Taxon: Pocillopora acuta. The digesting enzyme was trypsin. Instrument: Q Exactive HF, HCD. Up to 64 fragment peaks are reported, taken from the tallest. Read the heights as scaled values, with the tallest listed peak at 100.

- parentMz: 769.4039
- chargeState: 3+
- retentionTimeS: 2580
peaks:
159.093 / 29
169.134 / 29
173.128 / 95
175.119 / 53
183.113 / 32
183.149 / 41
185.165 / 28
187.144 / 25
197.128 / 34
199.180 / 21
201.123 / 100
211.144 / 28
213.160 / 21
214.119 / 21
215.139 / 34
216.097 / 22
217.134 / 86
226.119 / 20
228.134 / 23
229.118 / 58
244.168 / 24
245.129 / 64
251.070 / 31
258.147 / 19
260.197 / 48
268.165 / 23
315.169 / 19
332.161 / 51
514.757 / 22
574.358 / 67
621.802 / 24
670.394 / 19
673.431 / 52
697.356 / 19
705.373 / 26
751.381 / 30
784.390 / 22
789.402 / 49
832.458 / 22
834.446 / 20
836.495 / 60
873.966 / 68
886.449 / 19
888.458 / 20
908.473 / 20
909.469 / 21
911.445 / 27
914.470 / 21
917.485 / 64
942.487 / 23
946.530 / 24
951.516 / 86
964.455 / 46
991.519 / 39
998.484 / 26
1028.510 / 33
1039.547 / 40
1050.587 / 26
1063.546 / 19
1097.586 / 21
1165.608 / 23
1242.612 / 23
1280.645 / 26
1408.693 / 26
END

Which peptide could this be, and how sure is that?
- LDPFSPLKQDDVDYVTNVLK [0.99]

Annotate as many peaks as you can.
a2 at 201.12; b2 at 229.12; y2 at 260.20; internal VTN at 315.17; internal PFS at 332.16; y5 at 574.36; internal PFSPLK at 670.39; y6 at 673.43; internal PLKQDD at 697.36; y7 at 836.50; y15^2+ at 873.97; y16-H2O^2+ at 908.47; y16^2+ at 917.49; y8 at 951.52; y18^2+ at 1039.55; y9 at 1050.59; y10 at 1165.61; y11 at 1280.65; y12 at 1408.69